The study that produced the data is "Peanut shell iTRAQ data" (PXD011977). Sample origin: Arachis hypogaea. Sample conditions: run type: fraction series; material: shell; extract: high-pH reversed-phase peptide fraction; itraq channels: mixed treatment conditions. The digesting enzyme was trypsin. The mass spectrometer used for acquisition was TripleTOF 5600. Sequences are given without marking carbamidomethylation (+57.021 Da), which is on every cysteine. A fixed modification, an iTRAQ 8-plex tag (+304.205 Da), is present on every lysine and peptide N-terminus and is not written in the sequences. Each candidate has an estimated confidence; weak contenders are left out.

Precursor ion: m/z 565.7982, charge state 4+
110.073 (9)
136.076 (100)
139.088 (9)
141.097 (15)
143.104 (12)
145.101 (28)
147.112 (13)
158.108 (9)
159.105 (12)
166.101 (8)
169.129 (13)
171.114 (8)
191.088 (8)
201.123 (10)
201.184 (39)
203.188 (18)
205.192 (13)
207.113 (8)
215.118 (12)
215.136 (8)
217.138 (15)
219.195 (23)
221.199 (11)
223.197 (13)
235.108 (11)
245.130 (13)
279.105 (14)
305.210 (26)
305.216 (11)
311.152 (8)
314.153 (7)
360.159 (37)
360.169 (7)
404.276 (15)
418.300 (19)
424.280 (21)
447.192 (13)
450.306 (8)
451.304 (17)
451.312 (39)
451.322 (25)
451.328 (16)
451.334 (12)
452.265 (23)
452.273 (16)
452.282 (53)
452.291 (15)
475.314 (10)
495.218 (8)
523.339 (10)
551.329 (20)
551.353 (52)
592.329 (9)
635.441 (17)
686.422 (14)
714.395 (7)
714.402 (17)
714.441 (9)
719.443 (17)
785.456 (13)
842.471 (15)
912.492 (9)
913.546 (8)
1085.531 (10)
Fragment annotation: immonium Y 136.076 | b1 452.282 | b2 551.353 | internal-PFD 360.159 | y1 451.322 | a1 424.280 | y3 635.441 | b3 714.402 | b5 842.471 | a3 686.422 | b4 785.456 | internal-SPFD 447.192 | cleaved tag 305.216 | y5 913.546
Proposed peptide: FVYAGSSSPFDYALK
Confidence: very high, 99%
Also possible: n/a
Modified residues: only the fixed ones
Formula: C93[13C]14H158N22[15N]2O29
Error: -17.7 ppm
Backbone bonds with an ion: 8 of 14
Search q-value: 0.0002